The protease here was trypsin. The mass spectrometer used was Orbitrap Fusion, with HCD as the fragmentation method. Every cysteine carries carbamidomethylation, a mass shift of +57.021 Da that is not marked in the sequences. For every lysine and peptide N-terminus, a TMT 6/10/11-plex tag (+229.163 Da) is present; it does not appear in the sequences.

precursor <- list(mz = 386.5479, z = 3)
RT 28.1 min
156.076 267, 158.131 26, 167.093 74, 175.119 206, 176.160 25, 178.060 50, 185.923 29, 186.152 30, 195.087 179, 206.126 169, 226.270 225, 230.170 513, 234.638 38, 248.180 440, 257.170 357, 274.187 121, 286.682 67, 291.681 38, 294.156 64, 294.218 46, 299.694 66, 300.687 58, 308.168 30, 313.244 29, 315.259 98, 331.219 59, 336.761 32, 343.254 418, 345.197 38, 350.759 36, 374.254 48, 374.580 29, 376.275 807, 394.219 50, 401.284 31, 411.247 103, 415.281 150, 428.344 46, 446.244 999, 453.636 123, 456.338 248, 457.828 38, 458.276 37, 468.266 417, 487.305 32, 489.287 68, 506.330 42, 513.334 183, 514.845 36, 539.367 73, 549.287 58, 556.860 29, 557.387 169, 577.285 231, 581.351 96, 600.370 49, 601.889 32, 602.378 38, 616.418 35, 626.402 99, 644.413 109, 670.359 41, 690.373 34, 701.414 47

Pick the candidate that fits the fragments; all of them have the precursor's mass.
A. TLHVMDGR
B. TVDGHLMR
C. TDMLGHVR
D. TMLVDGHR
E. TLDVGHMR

Answer: C (TDMLGHVR). Matched fragment ions of the b and y series: 4 for A, 2 for B, 11 for C, 2 for D and 2 for E.

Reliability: 99%
Peaks accounted for: 175.119 (y1 +R), 274.187 (y2 +V), 411.247 (y3 +H), 206.126 (y3 2+), 468.266 (y4 +G), 234.638 (y4 2+), 581.351 (y5 +L), 331.219 (b1 +T), 446.244 (b2 +D), 577.285 (b3 +M), 690.373 (b4 +L), 394.219 (y3-NH3), 549.287 (a3), 294.156 (int. GHV), 230.170 (tag ion)